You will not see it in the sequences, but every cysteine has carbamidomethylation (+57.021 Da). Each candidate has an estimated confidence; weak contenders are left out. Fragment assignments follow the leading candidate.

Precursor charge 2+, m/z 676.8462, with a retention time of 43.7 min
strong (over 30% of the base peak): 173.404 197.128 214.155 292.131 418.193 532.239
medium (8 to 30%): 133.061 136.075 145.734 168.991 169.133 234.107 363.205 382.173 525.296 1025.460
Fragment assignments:
- 133.061: y1
- 234.107: y2
- 418.193: y4
- 532.239: y5
- 292.131: b3
- 136.075: imm. Y
Peptide: YGAVFIAVNPSTN
Confidence: strong, 90%
Molecular formula: C62H93N15O19 | Monoisotopic mass: 1351.6772 Da | Precursor error: +0.5 ppm | Matched intensity: 36% | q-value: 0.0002 | Specificity: one end was not made by the enzyme | Order taken from the database: Y1-A3, V4-V8, P10-S11

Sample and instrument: Derived from Ferrimicrobium acidiphilum DSM 19497. Proteolytic enzyme: trypsin. The instrument was Orbitrap Fusion, and the fragmentation method was HCD.